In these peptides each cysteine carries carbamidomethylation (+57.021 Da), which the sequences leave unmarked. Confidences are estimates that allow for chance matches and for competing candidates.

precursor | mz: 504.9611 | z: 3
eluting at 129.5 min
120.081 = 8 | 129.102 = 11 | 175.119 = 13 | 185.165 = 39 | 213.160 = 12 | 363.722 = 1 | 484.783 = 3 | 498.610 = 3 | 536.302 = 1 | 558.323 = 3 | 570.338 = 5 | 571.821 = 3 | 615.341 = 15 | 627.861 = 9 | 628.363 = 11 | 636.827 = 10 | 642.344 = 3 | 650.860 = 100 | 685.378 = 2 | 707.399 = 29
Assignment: VLANFLERPAVQR - confident
Elemental formula: C68H113N21O18
Monoisotopic mass: 1511.8572 Da
Error: +2.8 ppm
Share of listed intensity explained: 82%
Cleavages seen: 8 of 12
Protein: Glutathione S-transferase family protein (PP_4104, Q88FJ1)
Protein's organism: Pseudomonas putida
Observed mass: 1511.861 Da
Order not fixed by the main ion series: L6-E7, P9-Q12
Peaks accounted for: y11²⁺ at 650.860, a2 at 185.165, y12²⁺ at 707.399, y10²⁺ at 615.341, y1 at 175.119, b2 at 213.160, immonium F at 120.081, y5 at 570.338, y8²⁺ at 484.783, y9²⁺ at 558.323, y11-NH3²⁺ at 642.344, y6²⁺ at 363.722

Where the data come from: The sample material stems from Pseudomonas putida KT2440. Sample conditions: strain: PaW85 (KT2440 isogenic); material: whole cells; genotype: rluA deletion; medium: M9 glucose + casamino acids; time: mid-log phase. Proteins were cut into peptides with trypsin. For these measurements the instrument was LTQ Orbitrap XL.